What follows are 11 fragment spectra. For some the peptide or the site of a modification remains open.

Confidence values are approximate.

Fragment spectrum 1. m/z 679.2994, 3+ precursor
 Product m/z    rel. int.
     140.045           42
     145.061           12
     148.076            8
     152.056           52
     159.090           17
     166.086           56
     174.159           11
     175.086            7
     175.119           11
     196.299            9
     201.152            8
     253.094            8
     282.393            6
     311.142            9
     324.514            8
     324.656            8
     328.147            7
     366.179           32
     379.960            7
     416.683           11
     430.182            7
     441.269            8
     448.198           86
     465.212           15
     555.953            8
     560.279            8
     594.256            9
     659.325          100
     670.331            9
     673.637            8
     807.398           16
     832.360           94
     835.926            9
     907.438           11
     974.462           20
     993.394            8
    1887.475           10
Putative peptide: FYHPSEAPPISDHDYNF (prob. 85%)
Elemental formula: C95H122N22O29
Source protein: C3H1-type domain-containing protein (CELE_Y53G8AR.9, Q9N3F7)
Residues: 75-91
Species: Caenorhabditis elegans
Fragment ions: 166.09 is y1 +F, 311.14 is b2 +FY, 448.20 is b3 +H, 832.36 is b7, 416.68 is b7^2, 465.21 is b8^2 +P, 148.08 is y1-H2O, 993.39 is y8-NH3, 594.26 is y10-NH3^2, 430.18 is b3-H2O, 253.09 is int DH

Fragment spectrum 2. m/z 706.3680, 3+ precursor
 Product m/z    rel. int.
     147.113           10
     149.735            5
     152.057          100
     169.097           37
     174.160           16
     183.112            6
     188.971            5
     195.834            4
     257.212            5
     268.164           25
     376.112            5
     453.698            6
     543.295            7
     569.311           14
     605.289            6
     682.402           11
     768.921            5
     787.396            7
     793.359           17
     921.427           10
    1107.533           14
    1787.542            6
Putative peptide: PAVPGFLQTVSVQSTSQNEK (prob. 90%)
Elemental formula: C92H149N25O32
Source protein: Activating signal cointegrator 1 complex subunit 3 (CELE_Y54E2A.4, Q9XWI1)
Residues: 153-172
Species: Caenorhabditis elegans
Fragment ions: 147.11 is y1 +K, 605.29 is y5, 793.36 is y7 +ST, 921.43 is y8 +Q, 1107.53 is y10 +SV, 169.10 is b2 +PA, 268.16 is b3 +V, 569.31 is b6 +PGF, 682.40 is b7 +L, 543.30 is int PGFLQ

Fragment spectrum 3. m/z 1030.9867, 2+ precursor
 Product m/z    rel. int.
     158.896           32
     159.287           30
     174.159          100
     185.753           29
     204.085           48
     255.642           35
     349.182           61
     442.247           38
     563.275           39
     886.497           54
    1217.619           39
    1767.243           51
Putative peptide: EGLDGEDQTTEPLLVN(+0.98)SSR (prob. 60%)
Fragment ions: 349.18 is y3 +SSR, 563.28 is y5 +VN(+0.98), 886.50 is y8 +PLL, 1217.62 is y11 +TTE

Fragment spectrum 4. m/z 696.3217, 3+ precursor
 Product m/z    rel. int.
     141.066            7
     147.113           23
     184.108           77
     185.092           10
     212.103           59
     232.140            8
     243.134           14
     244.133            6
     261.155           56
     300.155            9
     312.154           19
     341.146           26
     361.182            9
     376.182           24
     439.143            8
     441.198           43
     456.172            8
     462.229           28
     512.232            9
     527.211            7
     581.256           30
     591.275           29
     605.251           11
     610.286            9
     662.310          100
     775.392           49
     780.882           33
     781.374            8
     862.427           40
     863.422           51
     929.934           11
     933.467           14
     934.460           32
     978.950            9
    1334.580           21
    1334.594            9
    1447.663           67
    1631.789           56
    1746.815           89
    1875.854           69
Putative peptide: (+26.02)-NAEDALLDITREDGGDDNK (prob. 85%)
Source protein: Nuclear anchorage protein 1 (anc-1, Q9N4M4)
Species: Caenorhabditis elegans
Fragment ions: 147.11 is y1 +K, 261.16 is y2 +N, 376.18 is y3 +D, 605.25 is y6 +GGD, 610.29 is y11^2, 1334.58 is y12 +D, 1447.66 is y13 +L, 780.88 is y14^2 +L, 1631.79 is y15 +A, 1746.82 is y16 +D, 1875.85 is y17 +E, 141.07 is b1 +(+26.02)-N, 212.10 is b2 +A, 341.15 is b3 +E, 456.17 is b4 +D, 527.21 is b5 +A, 439.14 is b4-NH3, 184.11 is a2, 300.16 is int DAL

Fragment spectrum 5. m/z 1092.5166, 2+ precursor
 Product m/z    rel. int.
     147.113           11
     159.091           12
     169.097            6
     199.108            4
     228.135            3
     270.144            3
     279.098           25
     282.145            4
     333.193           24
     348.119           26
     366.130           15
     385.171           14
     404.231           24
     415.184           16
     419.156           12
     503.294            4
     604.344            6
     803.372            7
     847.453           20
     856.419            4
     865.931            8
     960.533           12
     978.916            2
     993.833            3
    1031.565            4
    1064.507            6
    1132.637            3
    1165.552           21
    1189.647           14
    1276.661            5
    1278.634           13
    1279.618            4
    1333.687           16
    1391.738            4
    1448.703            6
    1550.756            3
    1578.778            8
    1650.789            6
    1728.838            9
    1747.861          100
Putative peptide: YDSAPTTDGSGTALGWTVAWK (prob. 75%)
Fragment ions: 147.11 is y1 +K, 333.19 is y2 +W, 404.23 is y3 +A, 503.29 is y4 +V, 604.34 is y5 +T, 847.45 is y7 +GW, 960.53 is y8 +L, 1031.57 is y9 +A, 1132.64 is y10 +T, 1189.65 is y11 +G, 1276.66 is y12 +S, 1333.69 is y13 +G, 1448.70 is y14 +D, 1650.79 is y16 +TT, 1747.86 is y17 +P, 279.10 is b2 +YD, 366.13 is b3 +S, 865.93 is y17-NH3^2, 348.12 is b3-H2O, 419.16 is b4-H2O, 169.10 is int AP, 199.11 is int PT, 270.14 is int APT, 415.18 is int PTTD, 159.09 is W immonium

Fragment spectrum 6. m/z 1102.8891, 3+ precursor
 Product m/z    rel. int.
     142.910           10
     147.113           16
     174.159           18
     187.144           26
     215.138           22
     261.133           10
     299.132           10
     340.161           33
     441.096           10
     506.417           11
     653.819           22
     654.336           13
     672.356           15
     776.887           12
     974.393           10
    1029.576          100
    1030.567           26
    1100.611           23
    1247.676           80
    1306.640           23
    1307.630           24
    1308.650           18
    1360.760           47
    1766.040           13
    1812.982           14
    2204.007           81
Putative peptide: TLSTSSISQDDATDAPNQIIFAPTITSHVFK selected as M+1 (prob. 90%)
Elemental formula: C145H229N37O51
Source protein: Pre-mRNA-splicing factor SYF2 (CELE_K07A12.5, A0A0K3ATL3)
Residues: 337-367
Species: Caenorhabditis elegans
Fragment ions: 147.11 is y1 +K, 1029.58 is y9, 1100.61 is y10 +A, 1247.68 is y11 +F, 1360.76 is y12 +I, 1812.98 is y16, 1308.65 is y24^2, 215.14 is b2 +TL, 672.36 is b7-H2O, 187.14 is a2, 340.16 is int PNQ

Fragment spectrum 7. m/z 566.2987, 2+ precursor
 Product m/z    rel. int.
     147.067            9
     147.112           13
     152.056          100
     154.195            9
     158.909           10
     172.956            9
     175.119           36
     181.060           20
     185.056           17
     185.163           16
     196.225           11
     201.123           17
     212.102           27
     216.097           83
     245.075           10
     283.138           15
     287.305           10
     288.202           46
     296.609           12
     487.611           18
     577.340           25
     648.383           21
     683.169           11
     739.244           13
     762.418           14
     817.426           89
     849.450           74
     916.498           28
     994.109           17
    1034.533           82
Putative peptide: PGGASNAAAFIR (prob. 99%)
Elemental formula: C49H78N16O15
Source protein: 26S proteasome non-ATPase regulatory subunit 1 (rpn-2, Q18115)
Residues: 12-23
Species: Caenorhabditis elegans
Fragment ions: 175.12 is y1 +R, 288.20 is y2 +I, 577.34 is y5 +AAF, 648.38 is y6 +A, 762.42 is y7 +N, 849.45 is y8 +S, 1034.53 is y11 +GGA, 212.10 is b3 +PGG, 283.14 is b4 +A, 216.10 is int GAS

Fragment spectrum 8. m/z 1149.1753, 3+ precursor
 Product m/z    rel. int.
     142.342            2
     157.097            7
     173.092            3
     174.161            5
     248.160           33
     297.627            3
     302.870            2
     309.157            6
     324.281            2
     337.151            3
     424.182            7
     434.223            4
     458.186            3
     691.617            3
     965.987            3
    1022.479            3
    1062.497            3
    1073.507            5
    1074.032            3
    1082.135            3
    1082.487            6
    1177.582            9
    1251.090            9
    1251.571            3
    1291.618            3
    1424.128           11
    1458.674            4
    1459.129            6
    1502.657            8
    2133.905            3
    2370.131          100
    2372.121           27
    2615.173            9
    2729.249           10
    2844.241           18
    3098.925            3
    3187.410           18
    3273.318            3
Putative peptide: EAGPSSADDDEPQTDIDFYVDRDMINIADTK selected as M+2 (prob. 60%)
Fragment ions: 248.16 is y2 +TK, 434.22 is y4 +AD, 1291.62 is y11, 1022.48 is y17^2, 2370.13 is y20 +PQT, 2729.25 is y23 +DDE, 2844.24 is y24 +D, 337.15 is b4-H2O, 424.18 is b5-H2O, 173.09 is a2, 458.19 is int PSSAD

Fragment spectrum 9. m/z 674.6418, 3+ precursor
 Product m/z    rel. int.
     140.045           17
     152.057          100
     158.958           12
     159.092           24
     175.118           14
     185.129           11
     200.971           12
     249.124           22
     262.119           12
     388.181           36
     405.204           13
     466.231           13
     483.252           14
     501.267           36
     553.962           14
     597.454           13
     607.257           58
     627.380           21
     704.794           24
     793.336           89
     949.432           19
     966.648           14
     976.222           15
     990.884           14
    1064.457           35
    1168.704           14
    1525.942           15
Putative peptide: TSQALLPSC(+57.02)N(+0.98)GVWSDEEK (prob. 90%)
Elemental formula: C85H132N22O33S
Source protein: Cytosolic carboxypeptidase 1 (ccpp-1, O76373)
Residues: 34-51
Species: Caenorhabditis elegans
Fragment ions: 405.20 is y3 +EEK, 607.26 is y5 +SD, 793.34 is y6 +W, 949.43 is y8 +GV, 1064.46 is y9 +N(+0.98), 704.79 is y12^2 +PSC(+57.02), 388.18 is b4, 501.27 is b5 +L, 483.25 is b5-H2O, 185.13 is int AL, 159.09 is W immonium

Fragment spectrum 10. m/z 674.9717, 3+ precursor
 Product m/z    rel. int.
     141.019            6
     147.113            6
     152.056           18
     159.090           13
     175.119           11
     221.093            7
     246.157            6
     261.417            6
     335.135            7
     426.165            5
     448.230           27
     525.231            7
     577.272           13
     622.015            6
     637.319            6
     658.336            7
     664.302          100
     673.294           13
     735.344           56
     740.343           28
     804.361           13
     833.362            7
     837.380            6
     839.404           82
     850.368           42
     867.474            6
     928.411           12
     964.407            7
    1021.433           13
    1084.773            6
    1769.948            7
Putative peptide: KWDYFVYGNN(+0.98)ASESWR (prob. 95%)
Elemental formula: C94H123N23O28
Source protein: Cytosolic carboxypeptidase 1 (ccpp-1, O76373)
Residues: 896-911
Species: Caenorhabditis elegans
Fragment ions: 175.12 is y1 +R, 448.23 is y3 +SW, 577.27 is y4 +E, 664.30 is y5 +S, 735.34 is y6 +A, 850.37 is y7 +N(+0.98), 964.41 is y8 +N, 1021.43 is y9 +G, 740.34 is b5, 839.40 is b6 +V, 221.09 is int YG, 335.14 is int YGN, 426.17 is int DYF, 525.23 is int DYFV, 159.09 is W immonium

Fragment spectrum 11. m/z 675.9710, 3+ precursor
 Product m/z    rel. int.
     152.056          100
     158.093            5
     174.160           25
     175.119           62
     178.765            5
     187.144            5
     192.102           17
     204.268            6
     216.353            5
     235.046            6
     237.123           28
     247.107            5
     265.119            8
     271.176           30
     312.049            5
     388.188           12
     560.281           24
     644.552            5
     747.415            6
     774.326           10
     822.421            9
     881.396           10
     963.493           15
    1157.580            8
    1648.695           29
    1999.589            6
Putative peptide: YTITDDC(+57.02)H(+57.02)TDWVSTVR (prob. 35%)
Fragment ions: 175.12 is y1 +R, 747.42 is y6, 963.49 is y8 +TD, 1157.58 is y9 +H(+57.02), 774.33 is y12^2 +DDC(+57.02), 1648.70 is y13 +T, 881.40 is y14^2 +I, 265.12 is b2 +YT, 158.09 is y1-NH3, 247.11 is b2-H2O, 237.12 is a2

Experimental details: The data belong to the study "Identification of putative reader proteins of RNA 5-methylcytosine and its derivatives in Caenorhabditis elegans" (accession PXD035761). This one is from Caenorhabditis elegans. Digestion: trypsin. Instrument | Q Exactive. Charge deconvolution was applied to those fragments whose charge was readable.